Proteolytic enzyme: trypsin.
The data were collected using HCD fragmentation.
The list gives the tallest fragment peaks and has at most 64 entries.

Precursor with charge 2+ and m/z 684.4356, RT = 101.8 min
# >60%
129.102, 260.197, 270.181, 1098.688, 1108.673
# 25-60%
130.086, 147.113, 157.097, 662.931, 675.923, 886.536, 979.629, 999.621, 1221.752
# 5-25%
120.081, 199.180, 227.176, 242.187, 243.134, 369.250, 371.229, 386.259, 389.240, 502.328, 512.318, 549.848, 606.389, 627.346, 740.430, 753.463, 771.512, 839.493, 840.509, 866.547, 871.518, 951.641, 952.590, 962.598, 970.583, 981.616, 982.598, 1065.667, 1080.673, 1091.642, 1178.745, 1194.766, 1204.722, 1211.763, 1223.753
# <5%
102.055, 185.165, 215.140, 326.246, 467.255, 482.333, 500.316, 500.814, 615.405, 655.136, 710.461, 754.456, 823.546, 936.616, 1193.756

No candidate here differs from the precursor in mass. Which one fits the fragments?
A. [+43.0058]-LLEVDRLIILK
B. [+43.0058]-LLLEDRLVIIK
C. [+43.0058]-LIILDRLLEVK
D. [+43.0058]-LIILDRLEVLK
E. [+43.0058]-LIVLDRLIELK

Choose E, [+43.0058]-LIVLDRLIELK. Matched b and y ions stand at 10 for A, 11 for B, 8 for C, 10 for D and 23 for E.

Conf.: 99%
Labelled peaks: Imm-E = 102.055 | a1 = 129.102 | y1-NH3 = 130.086 | y1 = 147.113 | b1 = 157.097 | int LI-CO = 199.180 | int IE-CO = 215.140 | int LI = 227.176 | a2 = 242.187 | int IE = 243.134 | y2 = 260.197 | b2 = 270.181 | int IVL = 326.246 | b3 = 369.250 | y3-H2O = 371.229 | y6++ = 386.259 | y3 = 389.240 | b4 = 482.333 | y8++ = 500.316 | y8++ M+1 = 500.814 | y4 = 502.328 | int RLIE = 512.318 | y9++ = 549.848 | y10++ = 606.389 | y5 = 615.405 | prec-NH3++ = 675.923 | b6 = 753.463 | y6 = 771.512 | b7 = 866.547 | y7 = 886.536 | a8 = 951.641 | b8-NH3 = 962.598 | b8 = 979.629 | y8-H2O = 981.616 | y8-NH3 = 982.598 | y8 = 999.621 | y9-H2O = 1080.673 | b9-NH3 = 1091.642 | y9 = 1098.688 | b9 = 1108.673 | y10-H2O = 1193.756 | b10-NH3 = 1204.722 | y10 = 1211.763 | b10 = 1221.752